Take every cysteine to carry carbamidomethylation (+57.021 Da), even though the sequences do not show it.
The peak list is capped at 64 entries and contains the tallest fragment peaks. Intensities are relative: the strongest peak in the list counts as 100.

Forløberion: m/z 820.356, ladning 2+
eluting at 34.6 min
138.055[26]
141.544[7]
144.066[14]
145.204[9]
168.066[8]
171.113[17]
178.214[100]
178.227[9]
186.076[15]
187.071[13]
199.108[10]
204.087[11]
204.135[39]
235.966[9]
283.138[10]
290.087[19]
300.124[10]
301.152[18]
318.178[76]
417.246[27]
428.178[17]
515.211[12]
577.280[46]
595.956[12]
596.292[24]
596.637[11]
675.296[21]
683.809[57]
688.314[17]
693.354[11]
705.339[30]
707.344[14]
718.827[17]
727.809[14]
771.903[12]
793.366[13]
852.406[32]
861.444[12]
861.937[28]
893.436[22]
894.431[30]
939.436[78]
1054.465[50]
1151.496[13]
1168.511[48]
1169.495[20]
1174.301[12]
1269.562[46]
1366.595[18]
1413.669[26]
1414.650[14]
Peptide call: ADSPTNDSFQCVNGK - 99%
Mods: only the fixed ones
Formula: C66H102N20O27S
Explained intensity: 55%
Bonds covered: 12 of 14
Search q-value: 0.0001
Order not fixed by the main ion series: A1-D2, G14-K15
Fragment ions:
- 171.11: int. PT-CO
- 187.07: b2
- 199.11: int. PT
- 204.14: y2
- 301.15: y3-NH3
- 318.18: y3
- 417.25: y4
- 428.18: int. PTND
- 515.21: int. PTNDS
- 577.28: y5
- 675.30: y12-NH3 2+
- 683.81: y12 2+
- 688.31: y6-NH3
- 705.34: y6
- 852.41: y7
- 939.44: y8
- 1054.47: y9
- 1168.51: y10
- 1269.56: y11
- 1366.60: y12

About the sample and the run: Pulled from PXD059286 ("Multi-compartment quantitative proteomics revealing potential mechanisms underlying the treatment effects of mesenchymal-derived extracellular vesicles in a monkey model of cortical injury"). Species sampled: Macaca mulatta. Sample details: material: depleted plasma; health: cortical injury of primary motor cortex; time: 14 days after injury (before second infusion). Proteins were subjected to digestion with trypsin. Measured on Orbitrap Fusion Lumos (HCD).